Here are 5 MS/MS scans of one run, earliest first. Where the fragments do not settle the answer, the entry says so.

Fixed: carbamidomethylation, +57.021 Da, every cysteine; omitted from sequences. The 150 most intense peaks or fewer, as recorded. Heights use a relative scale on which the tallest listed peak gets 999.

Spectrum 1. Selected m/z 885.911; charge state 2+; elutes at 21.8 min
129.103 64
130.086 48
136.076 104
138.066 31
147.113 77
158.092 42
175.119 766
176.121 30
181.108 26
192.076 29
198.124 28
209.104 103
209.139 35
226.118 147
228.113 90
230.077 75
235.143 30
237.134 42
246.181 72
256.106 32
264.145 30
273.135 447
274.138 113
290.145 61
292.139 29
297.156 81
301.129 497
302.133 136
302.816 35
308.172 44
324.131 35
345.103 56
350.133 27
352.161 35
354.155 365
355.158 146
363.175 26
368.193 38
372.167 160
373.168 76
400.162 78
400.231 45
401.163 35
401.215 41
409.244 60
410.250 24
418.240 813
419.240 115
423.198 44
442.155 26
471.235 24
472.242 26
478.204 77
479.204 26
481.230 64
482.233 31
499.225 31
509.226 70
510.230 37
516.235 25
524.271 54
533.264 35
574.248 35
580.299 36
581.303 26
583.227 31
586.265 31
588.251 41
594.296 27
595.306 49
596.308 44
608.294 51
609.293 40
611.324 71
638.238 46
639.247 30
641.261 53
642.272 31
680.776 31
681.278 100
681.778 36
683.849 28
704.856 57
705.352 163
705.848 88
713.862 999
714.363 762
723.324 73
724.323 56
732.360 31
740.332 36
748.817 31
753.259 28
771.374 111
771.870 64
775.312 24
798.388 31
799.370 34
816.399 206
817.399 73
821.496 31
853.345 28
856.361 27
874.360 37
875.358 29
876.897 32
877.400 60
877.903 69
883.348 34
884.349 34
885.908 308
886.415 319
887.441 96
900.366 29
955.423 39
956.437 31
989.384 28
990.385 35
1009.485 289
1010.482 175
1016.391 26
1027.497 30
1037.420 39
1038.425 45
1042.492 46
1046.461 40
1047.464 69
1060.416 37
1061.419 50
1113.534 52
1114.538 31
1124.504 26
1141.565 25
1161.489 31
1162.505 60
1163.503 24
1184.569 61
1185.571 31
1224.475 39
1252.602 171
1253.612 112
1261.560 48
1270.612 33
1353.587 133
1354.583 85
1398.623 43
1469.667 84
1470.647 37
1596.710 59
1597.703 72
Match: NDDPQAASRPWDKDR (0.99)
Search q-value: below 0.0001
Precursor neutral mass: 1769.807 Da
Assigned peaks:
175.119: y1
290.145: y2
418.240: y3
533.264: y4
816.399: y6
713.862: y12^2
771.374: y13^2
230.077: b2
345.103: b3
442.155: b4
955.423: b9
1353.587: b12
1596.710: b14
158.092: y1-NH3
400.231: y3-H2O
401.215: y3-NH3
798.388: y6-H2O
799.370: y6-NH3
1113.534: y9-NH3
1184.569: y10-NH3
704.856: y12-H2O^2
705.352: y12-NH3^2
876.897: parent-H2O^2
877.400: parent-NH3^2
885.908: parent^2
198.124: int(PQ-CO)
226.118: int(PQ)
297.156: int(PQA)
368.193: int(PQAA)
611.324: int(PQAASR)
176.121: y1 iso1
419.240: y3 iso1
705.848: y12-NH3^2 iso1
714.363: y12^2 iso1
771.870: y13^2 iso1
817.399: y6 iso1
877.903: parent-NH3^2 iso1
886.415: parent^2 iso1
1114.538: y9-NH3 iso1
1185.571: y10-NH3 iso1
1354.583: b12 iso1
1597.703: b14 iso1

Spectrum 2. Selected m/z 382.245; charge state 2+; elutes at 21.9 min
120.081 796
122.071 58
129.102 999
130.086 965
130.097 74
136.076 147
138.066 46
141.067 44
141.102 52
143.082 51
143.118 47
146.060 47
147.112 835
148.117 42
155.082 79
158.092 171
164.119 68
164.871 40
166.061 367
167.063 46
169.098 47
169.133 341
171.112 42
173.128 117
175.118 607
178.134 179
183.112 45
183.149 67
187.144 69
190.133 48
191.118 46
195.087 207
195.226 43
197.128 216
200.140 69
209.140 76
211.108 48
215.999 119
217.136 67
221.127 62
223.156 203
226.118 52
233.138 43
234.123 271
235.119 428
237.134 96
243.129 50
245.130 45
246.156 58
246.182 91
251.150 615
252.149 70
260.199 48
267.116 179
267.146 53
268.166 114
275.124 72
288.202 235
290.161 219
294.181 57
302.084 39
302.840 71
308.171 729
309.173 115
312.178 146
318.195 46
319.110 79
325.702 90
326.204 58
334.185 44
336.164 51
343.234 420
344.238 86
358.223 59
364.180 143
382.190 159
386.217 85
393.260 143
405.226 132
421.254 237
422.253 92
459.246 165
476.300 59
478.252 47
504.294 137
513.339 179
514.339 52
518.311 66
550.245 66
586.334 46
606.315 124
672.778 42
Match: LHGLPVK (0.99)
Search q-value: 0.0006
Precursor neutral mass: 762.475 Da
Assigned peaks:
147.112: y1
246.182: y2
343.234: y3
513.339: y5
325.702: y6^2
251.150: b2
308.171: b3
421.254: b4
518.311: b5
129.102: y1-H2O
130.086: y1-NH3
233.138: b2-H2O
290.161: b3-H2O
223.156: a2
393.260: a4
268.166: int(GLP)
405.226: int(HGLP)
148.117: y1 iso1
309.173: b3 iso1
326.204: y6^2 iso1
344.238: y3 iso1
422.253: b4 iso1
514.339: y5 iso1

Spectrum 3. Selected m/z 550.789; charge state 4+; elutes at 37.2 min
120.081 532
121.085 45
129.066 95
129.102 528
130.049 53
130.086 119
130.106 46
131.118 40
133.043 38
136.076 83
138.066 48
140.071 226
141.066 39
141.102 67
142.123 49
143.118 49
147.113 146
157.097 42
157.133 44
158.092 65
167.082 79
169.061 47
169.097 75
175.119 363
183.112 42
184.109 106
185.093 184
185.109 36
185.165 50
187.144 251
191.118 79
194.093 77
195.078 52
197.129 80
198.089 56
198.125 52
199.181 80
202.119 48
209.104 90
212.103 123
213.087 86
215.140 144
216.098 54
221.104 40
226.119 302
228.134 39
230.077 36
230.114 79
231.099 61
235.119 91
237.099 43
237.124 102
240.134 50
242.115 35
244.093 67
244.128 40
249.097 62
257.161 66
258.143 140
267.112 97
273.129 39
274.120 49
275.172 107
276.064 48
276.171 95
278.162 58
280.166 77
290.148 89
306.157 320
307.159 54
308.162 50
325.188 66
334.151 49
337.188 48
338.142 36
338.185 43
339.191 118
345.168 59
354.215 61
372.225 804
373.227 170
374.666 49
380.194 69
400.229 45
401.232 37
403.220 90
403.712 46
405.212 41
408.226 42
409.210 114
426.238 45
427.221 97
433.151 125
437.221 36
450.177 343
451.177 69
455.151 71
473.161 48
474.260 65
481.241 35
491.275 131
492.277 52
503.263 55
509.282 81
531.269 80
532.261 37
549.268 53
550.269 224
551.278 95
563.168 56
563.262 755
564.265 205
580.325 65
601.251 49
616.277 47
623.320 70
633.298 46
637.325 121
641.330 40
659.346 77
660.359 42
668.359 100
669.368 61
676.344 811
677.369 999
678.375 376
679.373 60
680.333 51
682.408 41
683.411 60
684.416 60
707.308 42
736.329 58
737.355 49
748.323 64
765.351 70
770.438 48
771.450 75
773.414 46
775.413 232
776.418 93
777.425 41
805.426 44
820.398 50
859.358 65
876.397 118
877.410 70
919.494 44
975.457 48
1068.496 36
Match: QTLTIEHAQGTTEIPAHPQK (0.90)
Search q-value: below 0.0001
Precursor neutral mass: 2199.127 Da
Assigned peaks:
147.113: y1
275.172: y2
372.225: y3
509.282: y4
580.325: y5
677.369: y6
339.191: y6^2
919.494: y8
230.114: b2
641.330: b12^2
129.102: y1-H2O
130.086: y1-NH3
257.161: y2-H2O
258.143: y2-NH3
354.215: y3-H2O
491.275: y4-H2O
212.103: b2-H2O
213.087: b2-NH3
325.188: b3-H2O
426.238: b4-H2O
427.221: b4-NH3
668.359: b6-H2O
805.426: b7-H2O
531.269: b10-H2O^2
202.119: a2
306.157: int(PAH)
380.194: int(IEH)
481.241: int(TIEH)
130.106: y1-H2O iso1
307.159: int(PAH) iso1
373.227: y3 iso1
492.277: y4-H2O iso1
669.368: b6-H2O iso1
678.375: y6 iso1
679.373: y6 iso2

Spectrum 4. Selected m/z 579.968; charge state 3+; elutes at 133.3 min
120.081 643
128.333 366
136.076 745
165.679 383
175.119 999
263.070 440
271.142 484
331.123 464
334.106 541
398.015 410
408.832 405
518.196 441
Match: NSEAQALLQELTQHR (0.60)
Precursor neutral mass: 1736.882 Da
Assigned peaks:
175.119: y1
271.142: y4^2
331.123: b3

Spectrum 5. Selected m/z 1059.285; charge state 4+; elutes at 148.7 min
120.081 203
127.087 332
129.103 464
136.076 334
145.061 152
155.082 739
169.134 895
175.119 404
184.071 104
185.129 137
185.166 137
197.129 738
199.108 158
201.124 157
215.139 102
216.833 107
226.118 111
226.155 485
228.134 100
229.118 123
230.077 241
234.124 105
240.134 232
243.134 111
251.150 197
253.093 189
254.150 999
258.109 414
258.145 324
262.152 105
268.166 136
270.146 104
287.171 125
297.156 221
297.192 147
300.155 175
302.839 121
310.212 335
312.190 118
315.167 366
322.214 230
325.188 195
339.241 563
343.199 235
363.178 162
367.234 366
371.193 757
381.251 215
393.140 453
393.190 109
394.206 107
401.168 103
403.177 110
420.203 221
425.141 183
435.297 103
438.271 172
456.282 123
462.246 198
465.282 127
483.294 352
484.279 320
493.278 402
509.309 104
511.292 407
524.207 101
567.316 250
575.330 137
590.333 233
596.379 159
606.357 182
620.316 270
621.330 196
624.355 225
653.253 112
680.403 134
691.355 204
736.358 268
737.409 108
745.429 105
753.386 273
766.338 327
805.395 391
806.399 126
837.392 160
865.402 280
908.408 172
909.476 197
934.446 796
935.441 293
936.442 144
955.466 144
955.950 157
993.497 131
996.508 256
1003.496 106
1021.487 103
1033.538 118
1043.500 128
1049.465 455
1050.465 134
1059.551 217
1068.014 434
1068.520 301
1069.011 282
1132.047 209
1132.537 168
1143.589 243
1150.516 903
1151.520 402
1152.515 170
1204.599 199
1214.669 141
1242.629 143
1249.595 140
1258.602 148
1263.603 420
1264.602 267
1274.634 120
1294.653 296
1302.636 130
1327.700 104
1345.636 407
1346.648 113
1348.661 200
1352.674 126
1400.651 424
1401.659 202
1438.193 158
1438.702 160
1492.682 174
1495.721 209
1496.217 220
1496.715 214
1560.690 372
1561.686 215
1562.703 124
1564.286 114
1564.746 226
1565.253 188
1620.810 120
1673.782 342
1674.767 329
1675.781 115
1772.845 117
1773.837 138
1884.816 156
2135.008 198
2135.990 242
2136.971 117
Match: SGIGPVIAADIIHDGDVEIVKPQHVICHLTDENASINMR (0.99)
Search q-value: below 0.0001
Precursor neutral mass: 4233.111 Da
Assigned peaks:
175.119: y1
420.203: y3
620.316: y5
691.355: y6
805.395: y7
934.446: y8
1049.465: y9
1150.516: y10
1263.603: y11
1400.651: y12
1560.690: y13
1673.782: y14
837.392: y14^2
1772.845: y15
955.466: y16^2
2135.008: y18
1068.014: y18^2
1132.047: y19^2
1302.636: y22^2
1438.193: y25^2
1495.721: y26^2
1564.286: y27^2
1620.810: y28^2
145.061: b2
258.145: b3
315.167: b4
511.292: b6
403.177: y3-NH3
240.134: b3-H2O
297.156: b4-H2O
394.206: b5-H2O
493.278: b6-H2O
606.357: b7-H2O
287.171: a4
483.294: a6
228.134: int(GIG)
254.150: int(GPV)
258.109: int(AAD)
268.166: int(IGP)
300.155: int(ADI)
310.212: int(PVI)
325.188: int(GIGP)
363.178: int(PQH)
367.234: int(IGPV)
371.193: int(IAAD)
381.251: int(PVIA)
401.168: int(GDVE)
425.141: int(HDGD)
462.246: int(PQHV)
567.316: int(PVIAAD)
575.330: int(PQHVI)
806.399: y7 iso1
935.441: y8 iso1
936.442: y8 iso2
1050.465: y9 iso1
1068.520: y18^2 iso1
1151.520: y10 iso1
1152.515: y10 iso2
1264.602: y11 iso1
1401.659: y12 iso1
1438.702: y25^2 iso1
1496.217: y26^2 iso1
1496.715: y26^2 iso2
1561.686: y13 iso1
1773.837: y15 iso1

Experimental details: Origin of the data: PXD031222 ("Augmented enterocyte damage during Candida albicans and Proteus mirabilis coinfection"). The study covers Candida albicans and Proteus mirabilis HI4320. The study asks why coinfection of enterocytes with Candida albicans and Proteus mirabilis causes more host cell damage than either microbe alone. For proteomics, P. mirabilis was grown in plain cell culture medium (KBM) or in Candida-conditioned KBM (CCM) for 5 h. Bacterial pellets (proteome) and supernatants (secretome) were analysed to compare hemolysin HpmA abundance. Recorded for this sample: strain: HI4320; medium: KBM cell culture medium; treatment: none (unconditioned medium); time: 5 h. Peptides were produced with trypsin as the protease. Spectra from Q Exactive HF.